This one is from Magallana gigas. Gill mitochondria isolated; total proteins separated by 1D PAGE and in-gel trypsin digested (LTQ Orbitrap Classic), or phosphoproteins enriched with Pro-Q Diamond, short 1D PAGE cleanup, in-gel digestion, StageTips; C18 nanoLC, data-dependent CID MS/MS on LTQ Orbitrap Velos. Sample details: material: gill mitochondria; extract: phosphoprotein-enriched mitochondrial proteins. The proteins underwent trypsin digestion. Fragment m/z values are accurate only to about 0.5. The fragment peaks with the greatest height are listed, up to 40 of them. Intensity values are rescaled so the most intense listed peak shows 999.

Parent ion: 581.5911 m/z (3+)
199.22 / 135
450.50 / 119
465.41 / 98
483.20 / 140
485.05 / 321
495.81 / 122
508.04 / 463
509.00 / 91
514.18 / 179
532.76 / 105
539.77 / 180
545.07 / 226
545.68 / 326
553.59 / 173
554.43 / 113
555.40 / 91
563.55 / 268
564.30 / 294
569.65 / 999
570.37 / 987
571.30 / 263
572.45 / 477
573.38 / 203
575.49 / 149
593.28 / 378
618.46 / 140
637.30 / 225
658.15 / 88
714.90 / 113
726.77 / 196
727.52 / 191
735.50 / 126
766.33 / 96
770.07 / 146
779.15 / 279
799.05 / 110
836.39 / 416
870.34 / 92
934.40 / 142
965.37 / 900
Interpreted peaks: 508.04 = y4, 836.39 = y13^2, 779.15 = y12^2, 637.30 = y5, 770.07 = y12-18^2, 618.46 = b10^2, 714.90 = y11^2, 799.05 = b13^2, 465.41 = y7^2, 766.33 = y6, 509.00 = y4+i, 658.15 = y10^2
Best candidate: ADQLKEEYEESC(cam)NK, 99%
Formula: C71H111N19O30S
Calculated mass: 1741.7465 Da
Share of listed intensity explained: 22%
Bond coverage: 9 of 13
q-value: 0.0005
Precursor neutral mass: 1741.751 Da